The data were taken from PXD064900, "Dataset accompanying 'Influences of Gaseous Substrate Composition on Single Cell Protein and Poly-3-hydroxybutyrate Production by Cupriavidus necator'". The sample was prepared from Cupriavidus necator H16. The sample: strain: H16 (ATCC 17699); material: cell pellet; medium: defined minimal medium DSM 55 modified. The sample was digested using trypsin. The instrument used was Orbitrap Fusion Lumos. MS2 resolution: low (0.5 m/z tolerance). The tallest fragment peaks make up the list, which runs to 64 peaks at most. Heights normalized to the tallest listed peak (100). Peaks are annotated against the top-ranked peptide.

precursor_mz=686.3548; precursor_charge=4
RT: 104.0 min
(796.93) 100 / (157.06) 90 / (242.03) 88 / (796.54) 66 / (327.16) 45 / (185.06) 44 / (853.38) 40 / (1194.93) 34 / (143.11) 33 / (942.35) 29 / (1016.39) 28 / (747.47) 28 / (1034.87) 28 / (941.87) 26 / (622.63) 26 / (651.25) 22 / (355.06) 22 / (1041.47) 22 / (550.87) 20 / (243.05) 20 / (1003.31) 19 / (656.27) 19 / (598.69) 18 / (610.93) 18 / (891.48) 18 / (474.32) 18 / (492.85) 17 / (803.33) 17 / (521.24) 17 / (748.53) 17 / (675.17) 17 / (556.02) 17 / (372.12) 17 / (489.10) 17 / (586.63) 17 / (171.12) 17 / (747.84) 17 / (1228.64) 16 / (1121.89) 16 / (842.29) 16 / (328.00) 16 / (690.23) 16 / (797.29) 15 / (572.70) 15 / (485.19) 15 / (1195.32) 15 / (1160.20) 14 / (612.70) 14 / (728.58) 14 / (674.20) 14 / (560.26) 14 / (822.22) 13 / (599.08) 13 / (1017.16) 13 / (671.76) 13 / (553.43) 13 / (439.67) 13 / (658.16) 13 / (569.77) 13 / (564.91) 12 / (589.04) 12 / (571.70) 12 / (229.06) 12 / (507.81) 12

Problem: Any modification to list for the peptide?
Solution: No reportable modification.

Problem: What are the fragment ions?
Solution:
| m/z | ion |
|---|---|
| 372.12 | y(4) |
| 560.26 | y(6) |
| 675.17 | y(7) |
| 803.33 | y(8) |
| 1003.31 | y(10) |
| 1228.64 | y(13) |
| 891.48 | y(18)^2+ |
| 942.35 | y(19)^2+ |
| 747.84 | y(23)^3+ |
| 1194.93 | y(24)^2+ |
| 796.93 | y(24)^3+ |
| 853.38 | y(26)^3+ |
| 185.06 | b(2) |
| 242.03 | b(3) |
| 674.20 | b(7) |
| 656.27 | b(7)-H2O |
| 157.06 | a(2) |
| 327.16 | a(4) |
| 355.06 | b(4) or y(4)-NH3 |
| 690.23 | b(21)^3+ or y(21)^3+ |
| 728.58 | b(22)^3+ or y(22)^3+ |
| 842.29 | b(9)-H2O or b(17)^2+ |
| 1034.87 | y(21)^2+ or b(21)^2+ |

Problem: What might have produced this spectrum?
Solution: ALGIFGDSVTTDHISPAGSIKDTSPAGK (0.99)

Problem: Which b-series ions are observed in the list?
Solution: b2, b3 and b7.

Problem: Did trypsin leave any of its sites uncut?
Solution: 1, namely after K21.

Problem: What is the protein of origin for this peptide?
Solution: Aconitate hydratase (acnA, Q0K8F1), residues 666 to 693.